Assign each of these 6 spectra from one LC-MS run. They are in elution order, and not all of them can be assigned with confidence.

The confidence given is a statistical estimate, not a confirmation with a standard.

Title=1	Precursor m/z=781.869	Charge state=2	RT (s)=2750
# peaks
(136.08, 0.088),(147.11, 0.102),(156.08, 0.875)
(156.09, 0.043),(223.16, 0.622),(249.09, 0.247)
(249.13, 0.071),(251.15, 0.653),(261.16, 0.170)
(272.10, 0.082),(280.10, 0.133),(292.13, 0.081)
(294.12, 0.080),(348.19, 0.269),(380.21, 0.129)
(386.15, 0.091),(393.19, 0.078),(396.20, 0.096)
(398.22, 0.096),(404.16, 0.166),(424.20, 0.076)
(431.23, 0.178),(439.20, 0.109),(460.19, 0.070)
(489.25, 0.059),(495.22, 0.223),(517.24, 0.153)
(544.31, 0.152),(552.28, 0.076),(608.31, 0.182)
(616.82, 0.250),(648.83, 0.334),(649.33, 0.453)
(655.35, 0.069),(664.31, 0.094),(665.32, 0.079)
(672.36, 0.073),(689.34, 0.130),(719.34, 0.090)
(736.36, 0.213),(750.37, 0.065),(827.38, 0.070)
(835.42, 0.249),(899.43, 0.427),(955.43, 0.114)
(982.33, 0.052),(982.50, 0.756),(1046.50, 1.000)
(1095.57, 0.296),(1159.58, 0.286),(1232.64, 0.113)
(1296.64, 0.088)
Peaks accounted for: -
Matches: no confident match

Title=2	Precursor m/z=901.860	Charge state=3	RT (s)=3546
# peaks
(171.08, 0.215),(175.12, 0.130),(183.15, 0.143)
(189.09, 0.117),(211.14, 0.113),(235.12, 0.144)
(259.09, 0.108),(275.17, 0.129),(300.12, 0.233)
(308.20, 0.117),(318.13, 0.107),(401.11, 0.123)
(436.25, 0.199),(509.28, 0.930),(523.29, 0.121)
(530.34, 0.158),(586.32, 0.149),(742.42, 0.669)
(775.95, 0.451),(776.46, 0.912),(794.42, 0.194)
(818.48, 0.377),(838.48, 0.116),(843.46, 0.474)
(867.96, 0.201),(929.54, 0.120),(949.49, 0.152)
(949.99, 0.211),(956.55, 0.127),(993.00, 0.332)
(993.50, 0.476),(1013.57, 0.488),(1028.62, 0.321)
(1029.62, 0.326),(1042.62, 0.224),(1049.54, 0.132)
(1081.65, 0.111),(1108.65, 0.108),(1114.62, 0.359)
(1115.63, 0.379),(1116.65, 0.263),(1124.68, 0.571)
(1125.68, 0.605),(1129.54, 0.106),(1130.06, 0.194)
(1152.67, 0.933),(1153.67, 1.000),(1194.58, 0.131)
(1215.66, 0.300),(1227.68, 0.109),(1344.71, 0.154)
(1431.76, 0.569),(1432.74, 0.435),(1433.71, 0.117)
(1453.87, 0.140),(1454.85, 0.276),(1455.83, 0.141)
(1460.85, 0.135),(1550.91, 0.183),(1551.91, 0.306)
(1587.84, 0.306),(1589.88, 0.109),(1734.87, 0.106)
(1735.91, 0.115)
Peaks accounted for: -
Matches: no reliable match

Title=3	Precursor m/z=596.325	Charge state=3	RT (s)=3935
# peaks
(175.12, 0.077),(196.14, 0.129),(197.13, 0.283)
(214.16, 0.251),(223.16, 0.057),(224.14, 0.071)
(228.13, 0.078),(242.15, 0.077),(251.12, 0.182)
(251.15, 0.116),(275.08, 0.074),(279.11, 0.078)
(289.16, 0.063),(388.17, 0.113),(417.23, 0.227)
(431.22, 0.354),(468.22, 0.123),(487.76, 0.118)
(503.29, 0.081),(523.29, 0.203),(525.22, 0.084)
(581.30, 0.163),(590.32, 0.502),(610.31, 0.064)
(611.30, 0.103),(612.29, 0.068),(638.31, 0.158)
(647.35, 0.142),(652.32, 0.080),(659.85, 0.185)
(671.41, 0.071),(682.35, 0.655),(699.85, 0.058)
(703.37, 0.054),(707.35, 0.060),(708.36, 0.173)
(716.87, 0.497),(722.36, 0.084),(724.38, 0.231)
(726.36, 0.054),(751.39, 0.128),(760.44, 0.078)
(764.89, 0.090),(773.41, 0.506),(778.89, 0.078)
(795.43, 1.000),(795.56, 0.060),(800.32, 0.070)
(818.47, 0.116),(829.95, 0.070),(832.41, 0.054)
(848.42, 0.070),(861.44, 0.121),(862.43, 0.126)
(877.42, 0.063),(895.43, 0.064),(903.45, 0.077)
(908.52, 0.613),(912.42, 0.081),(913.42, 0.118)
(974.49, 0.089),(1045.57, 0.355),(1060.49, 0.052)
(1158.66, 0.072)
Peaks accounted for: -
Matches: no reliable match

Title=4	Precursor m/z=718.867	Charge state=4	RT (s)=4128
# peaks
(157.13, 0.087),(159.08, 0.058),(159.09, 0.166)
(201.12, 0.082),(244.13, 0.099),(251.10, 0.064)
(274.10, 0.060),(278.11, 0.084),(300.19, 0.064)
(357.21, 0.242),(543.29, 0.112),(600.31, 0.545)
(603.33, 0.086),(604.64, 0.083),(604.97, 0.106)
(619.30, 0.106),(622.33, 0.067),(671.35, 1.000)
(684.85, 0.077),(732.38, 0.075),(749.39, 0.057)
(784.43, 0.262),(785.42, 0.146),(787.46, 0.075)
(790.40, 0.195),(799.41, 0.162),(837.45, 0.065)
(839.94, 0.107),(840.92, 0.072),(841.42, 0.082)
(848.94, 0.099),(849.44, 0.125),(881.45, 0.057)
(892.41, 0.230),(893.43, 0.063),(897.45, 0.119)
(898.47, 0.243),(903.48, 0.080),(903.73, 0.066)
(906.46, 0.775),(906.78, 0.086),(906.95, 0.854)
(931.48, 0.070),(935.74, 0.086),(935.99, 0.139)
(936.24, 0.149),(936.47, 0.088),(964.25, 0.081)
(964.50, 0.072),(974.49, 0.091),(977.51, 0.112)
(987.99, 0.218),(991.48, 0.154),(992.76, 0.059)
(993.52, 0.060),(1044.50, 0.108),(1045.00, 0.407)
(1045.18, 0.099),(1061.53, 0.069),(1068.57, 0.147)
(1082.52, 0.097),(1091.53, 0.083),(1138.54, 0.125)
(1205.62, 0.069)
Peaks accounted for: 159.08 -> internal-GT, 159.09 -> immonium W, 201.12 -> internal-SL, 244.13 -> y2, 278.11 -> internal-YN, 300.19 -> internal-SLV, 357.21 -> y3, 543.29 -> y4, 600.31 -> y5, 603.33 -> b11^2, 604.64 -> b17^3, 604.97 -> b17^3+i, 622.33 -> b6, 671.35 -> y6, 684.85 -> b12^2, 784.43 -> y7, 790.40 -> b15-18^2, 799.41 -> b15^2, 839.94 -> b16-18^2, 848.94 -> b16^2, 849.44 -> b16^2+i, 881.45 -> y8-17, 897.45 -> b17-18^2, 898.47 -> y8, 906.46 -> b17^2, 987.99 -> b18^2, 1044.50 -> y9-17, 1045.00 -> b19^2, 1061.53 -> y9, 1068.57 -> b10, 1205.62 -> b11
Matches: {"GKVEAHFSLVHYAGTVDYNIAGWLD[-18.0106]K": "90%"}
Mods: dehydration on D25 | Monoisotopic mass: 2871.4344 Da | Bond coverage: 14 of 25 | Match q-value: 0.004 | From protein: Myosin-1 (Myh1, Q5SX40) | Order taken from the database: G1-H6, F7-V10, A13-T15, D25-K26

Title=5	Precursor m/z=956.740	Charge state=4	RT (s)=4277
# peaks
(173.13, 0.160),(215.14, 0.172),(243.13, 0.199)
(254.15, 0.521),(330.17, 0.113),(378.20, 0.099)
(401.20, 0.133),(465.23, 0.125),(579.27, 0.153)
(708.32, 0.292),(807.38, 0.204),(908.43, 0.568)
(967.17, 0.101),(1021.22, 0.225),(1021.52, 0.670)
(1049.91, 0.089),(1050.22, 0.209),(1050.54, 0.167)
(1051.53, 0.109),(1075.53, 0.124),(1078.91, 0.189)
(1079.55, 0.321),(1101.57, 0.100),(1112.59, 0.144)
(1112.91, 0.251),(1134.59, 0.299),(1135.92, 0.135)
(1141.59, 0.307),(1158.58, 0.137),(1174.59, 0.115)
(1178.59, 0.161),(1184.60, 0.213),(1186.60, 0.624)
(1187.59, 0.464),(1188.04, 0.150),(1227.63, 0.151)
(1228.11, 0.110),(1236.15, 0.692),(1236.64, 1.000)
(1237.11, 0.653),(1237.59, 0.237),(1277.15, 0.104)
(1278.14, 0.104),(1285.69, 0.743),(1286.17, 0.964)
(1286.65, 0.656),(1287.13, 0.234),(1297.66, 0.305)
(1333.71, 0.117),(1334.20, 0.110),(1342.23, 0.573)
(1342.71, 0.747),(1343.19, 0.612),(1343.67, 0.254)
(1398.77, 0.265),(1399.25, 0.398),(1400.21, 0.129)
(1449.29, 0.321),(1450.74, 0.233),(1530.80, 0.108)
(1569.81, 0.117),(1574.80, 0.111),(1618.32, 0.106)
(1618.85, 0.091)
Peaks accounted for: 215.14 -> internal-TL, 243.13 -> internal-IE, 254.15 -> b3-18, 330.17 -> internal-SIE, 378.20 -> y4, 401.20 -> b4, 465.23 -> y5, 579.27 -> y6, 708.32 -> y7, 807.38 -> y8, 908.43 -> y9, 1021.52 -> y10, 1051.53 -> y19^2, 1078.91 -> y30^3, 1112.59 -> y31^3, 1134.59 -> y11, 1141.59 -> y32^3, 1184.60 -> y33^3, 1186.60 -> y22^2, 1227.63 -> y23-17^2, 1236.15 -> y23^2, 1277.15 -> y24-17^2, 1285.69 -> y24^2, 1297.66 -> y12, 1333.71 -> y25-17^2, 1342.23 -> y25^2, 1398.77 -> y26^2, 1449.29 -> y27^2, 1530.80 -> y28^2, 1569.81 -> y15
Matches: {"ASIESTSSYTLLVVGNVNRFDSGKYILTVENSSGSK via the M+1 peak": "85%", "ASIESTSSYTLLVVGN[+0.9840]VNRFDSGKYILTVENSSGSK": "10%"}
Mods: none | Monoisotopic mass: 3821.9323 Da | Bond coverage: 22 of 35 | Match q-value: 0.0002 | From protein: Titin (Ttn, A2ASS6) | Order taken from the database: A1-I3, G15-V17, N18-D21, S22-K24, S33-K36

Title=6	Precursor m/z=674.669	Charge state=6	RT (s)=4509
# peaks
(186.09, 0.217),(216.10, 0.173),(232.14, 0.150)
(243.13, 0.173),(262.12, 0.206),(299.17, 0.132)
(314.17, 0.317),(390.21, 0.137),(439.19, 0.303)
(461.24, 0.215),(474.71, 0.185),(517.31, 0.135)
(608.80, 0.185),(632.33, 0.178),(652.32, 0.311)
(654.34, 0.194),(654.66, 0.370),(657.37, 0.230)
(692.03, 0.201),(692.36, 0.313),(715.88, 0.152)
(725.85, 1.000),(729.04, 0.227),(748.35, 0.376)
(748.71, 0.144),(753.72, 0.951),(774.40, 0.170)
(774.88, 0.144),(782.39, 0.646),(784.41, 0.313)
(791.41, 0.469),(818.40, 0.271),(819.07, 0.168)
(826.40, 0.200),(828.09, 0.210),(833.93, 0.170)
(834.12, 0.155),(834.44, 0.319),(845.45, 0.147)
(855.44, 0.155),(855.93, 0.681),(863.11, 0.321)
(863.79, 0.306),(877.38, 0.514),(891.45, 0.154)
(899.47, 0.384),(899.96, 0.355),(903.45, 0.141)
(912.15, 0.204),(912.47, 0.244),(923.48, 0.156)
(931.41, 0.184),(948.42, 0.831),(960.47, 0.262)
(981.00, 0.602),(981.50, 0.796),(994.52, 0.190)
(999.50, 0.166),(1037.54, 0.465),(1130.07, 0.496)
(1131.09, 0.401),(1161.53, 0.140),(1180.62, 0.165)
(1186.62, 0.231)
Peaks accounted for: 186.09 -> internal-GQ, 216.10 -> internal-SQ, 262.12 -> internal-GGF, 299.17 -> internal-QIG, 439.19 -> b7^2, 474.71 -> b8^2, 517.31 -> y4, 632.33 -> y5, 654.34 -> y15^3, 654.66 -> y15^3+i, 692.03 -> y16^3, 715.88 -> y11^2, 748.35 -> b6, 753.72 -> y18^3, 784.41 -> y12^2, 791.41 -> y19^3, 833.93 -> y13^2, 834.12 -> y20^3, 834.44 -> y13^2+i, 863.11 -> y21^3, 877.38 -> b7, 899.47 -> y14^2, 912.15 -> y22^3, 923.48 -> y7, 931.41 -> b8-17, 948.42 -> b8, 981.00 -> y15^2, 981.50 -> y15^2+i, 994.52 -> y8, 1037.54 -> y16^2, 1130.07 -> y18^2, 1161.53 -> b11, 1180.62 -> y9, 1186.62 -> y19^2
Matches: {"FRQDSNEAVGGFFSQIGQLYMVHHLWAYKDLQTR via the M+1 peak": "95%"}
Mods: none | Monoisotopic mass: 4040.9744 Da | Bond coverage: 20 of 33 | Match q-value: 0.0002 | From protein: Glioblastoma amplified sequence (Nipsnap2, Q7TMG8) | Order taken from the database: F1-N6, V9-G11, G17-Q18, H24-L25, Y28-K29, L31-R34

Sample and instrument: The sample was prepared from Mus musculus. Experimental condition: material: tibialis anterior muscle (pooled); extract: diGly (K-ε-GG) ubiquitin remnant peptide enrichment. The protein sample was treated with trypsin for digestion. How were the spectra acquired? On Orbitrap Fusion Lumos, using HCD.